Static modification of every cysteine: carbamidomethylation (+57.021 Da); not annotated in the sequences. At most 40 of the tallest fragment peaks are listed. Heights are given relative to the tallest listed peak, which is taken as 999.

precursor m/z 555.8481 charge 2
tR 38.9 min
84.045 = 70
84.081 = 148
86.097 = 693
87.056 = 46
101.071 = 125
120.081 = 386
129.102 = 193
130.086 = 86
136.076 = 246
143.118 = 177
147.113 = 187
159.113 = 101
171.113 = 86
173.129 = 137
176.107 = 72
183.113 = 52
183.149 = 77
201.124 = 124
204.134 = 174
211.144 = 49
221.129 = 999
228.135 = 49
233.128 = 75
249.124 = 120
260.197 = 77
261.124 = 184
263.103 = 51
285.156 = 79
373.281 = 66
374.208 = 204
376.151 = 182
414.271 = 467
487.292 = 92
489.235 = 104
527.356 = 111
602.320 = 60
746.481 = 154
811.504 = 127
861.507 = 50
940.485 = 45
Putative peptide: LSVGNILPIGK
Est. probability: 99%
Modified residues: none | Chemical formula: C51H91N13O14 | Calculated monoisotopic mass: 1109.6808 Da | Precursor error: +0.7 ppm | Share of listed intensity explained: 40% | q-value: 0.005 | Species: Plasmodium falciparum
Ion assignments:
84.045 = 70 unassigned
84.081 = 148 imm K-NH3
86.097 = 693 imm L/I
87.056 = 46 imm N
101.071 = 125 unassigned
120.081 = 386 unassigned
129.102 = 193 y1-H2O
130.086 = 86 y1-NH3
136.076 = 246 unassigned
143.118 = 177 unassigned
147.113 = 187 y1
159.113 = 101 unassigned
171.113 = 86 unassigned
173.129 = 137 a2
176.107 = 72 unassigned
183.113 = 52 b2-H2O
183.149 = 77 unassigned
201.124 = 124 b2
204.134 = 174 y2
211.144 = 49 unassigned
221.129 = 999 unassigned
228.135 = 49 unassigned
233.128 = 75 unassigned
249.124 = 120 unassigned
260.197 = 77 unassigned
261.124 = 184 unassigned
263.103 = 51 unassigned
285.156 = 79 int(GNI)
373.281 = 66 unassigned
374.208 = 204 unassigned
376.151 = 182 unassigned
414.271 = 467 y4
487.292 = 92 unassigned
489.235 = 104 unassigned
527.356 = 111 y5
602.320 = 60 unassigned
746.481 = 154 unassigned
811.504 = 127 y8
861.507 = 50 unassigned
940.485 = 45 unassigned

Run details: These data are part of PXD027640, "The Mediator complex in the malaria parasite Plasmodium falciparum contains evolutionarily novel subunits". Organism: Plasmodium falciparum 3D7. The sample: strain: 3D7; genotype: PfMed31 HA-tagged; treatment: bait: PfMed31-HA. Digest: trypsin. Recorded on Q Exactive.